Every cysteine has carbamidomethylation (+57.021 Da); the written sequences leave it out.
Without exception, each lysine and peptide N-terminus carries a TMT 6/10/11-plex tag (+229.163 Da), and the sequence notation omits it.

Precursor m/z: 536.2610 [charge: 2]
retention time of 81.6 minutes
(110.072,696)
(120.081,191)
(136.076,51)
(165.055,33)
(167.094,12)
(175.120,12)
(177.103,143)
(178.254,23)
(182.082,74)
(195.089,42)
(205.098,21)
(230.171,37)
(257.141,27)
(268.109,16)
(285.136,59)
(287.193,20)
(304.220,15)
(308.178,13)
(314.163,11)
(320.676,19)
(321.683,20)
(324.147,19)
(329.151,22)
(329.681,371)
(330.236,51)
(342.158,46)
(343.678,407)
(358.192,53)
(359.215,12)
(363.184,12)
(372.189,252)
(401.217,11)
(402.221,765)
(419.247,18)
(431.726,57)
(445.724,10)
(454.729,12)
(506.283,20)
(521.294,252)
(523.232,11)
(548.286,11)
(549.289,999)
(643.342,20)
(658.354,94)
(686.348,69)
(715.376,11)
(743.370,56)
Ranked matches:
1) GDFHGFY (95%)
Modified residues: only the fixed ones | Formula: C49[13C]4H67N10[15N]O13 | Precursor mass error: +4.7 ppm | Explained intensity: 84% | Cleavages seen: 6 of 6 | Observed mass: 1070.507 Da | Cleavage: one end was not made by the enzyme
Marked peaks: {"182.082": "y1", "329.151": "y2", "523.232": "y4", "287.193": "b1", "402.221": "b2", "549.289": "b3", "686.348": "b4", "343.678": "b4++", "743.370": "b5", "372.189": "b5++", "445.724": "b6++", "363.184": "b5-H2O++", "521.294": "a3", "658.354": "a4", "715.376": "a5", "167.094": "internal HG-CO", "177.103": "internal GF-CO", "195.089": "internal HG", "205.098": "internal GF", "257.141": "internal FH-CO", "285.136": "internal FH", "342.158": "internal FHG", "110.072": "Imm-H", "120.081": "Imm-F", "136.076": "Imm-Y", "230.171": "tag ion"}

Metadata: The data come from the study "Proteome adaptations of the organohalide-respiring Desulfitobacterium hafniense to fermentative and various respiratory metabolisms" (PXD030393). Sample: Desulfitobacterium hafniense DCB-2. Conditions of this sample: strain: DCB-2; material: cells; extract: OFF-Gel peptide fraction; fraction: 03. Digestion of the proteins employed trypsin. The measurements used Orbitrap Fusion Lumos as the mass spectrometer and HCD for fragmentation.